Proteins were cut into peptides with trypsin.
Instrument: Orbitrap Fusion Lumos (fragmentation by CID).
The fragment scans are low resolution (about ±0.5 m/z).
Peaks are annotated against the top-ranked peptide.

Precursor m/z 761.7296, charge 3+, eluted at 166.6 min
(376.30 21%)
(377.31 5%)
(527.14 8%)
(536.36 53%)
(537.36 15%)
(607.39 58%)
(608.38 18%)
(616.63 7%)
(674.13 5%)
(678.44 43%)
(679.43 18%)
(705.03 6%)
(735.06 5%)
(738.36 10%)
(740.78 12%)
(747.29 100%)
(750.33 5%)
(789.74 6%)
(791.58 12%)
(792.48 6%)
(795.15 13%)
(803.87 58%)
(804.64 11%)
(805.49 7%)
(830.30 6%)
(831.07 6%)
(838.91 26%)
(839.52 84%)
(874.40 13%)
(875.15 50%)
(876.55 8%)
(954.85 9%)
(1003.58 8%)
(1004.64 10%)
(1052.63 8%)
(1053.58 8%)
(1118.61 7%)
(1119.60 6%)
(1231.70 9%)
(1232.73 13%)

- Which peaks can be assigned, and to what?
  376.30 y1 +K(tmt), 536.36 y2 +C(cam), 607.39 y3 +A, 678.44 y4 +A, 791.58 y5 +L, 1052.63 y7 +NM(ox), 705.03 y11^2, 740.78 y12^2 +A, 1003.58 b8, 1118.61 b9 +D, 1231.70 b10 +I, 616.63 b10^2, 747.29 b12^2 +NM(ox), 803.87 b13^2 +L, 838.91 b14^2 +A, 874.40 b15^2 +A, 954.85 b16^2 +C(cam), 377.31 y1 iso1, 537.36 y2 iso1, 608.38 y3 iso1, 679.43 y4 iso1, 792.48 y5 iso1, 1119.60 b9 iso1

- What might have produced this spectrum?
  {"(tmt)-PGC(cam)FIAGADINM(ox)LAAC(cam)K(tmt)": 0.99}

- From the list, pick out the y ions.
  y1, y2, y3, y4, y5, y7, y11 and y12.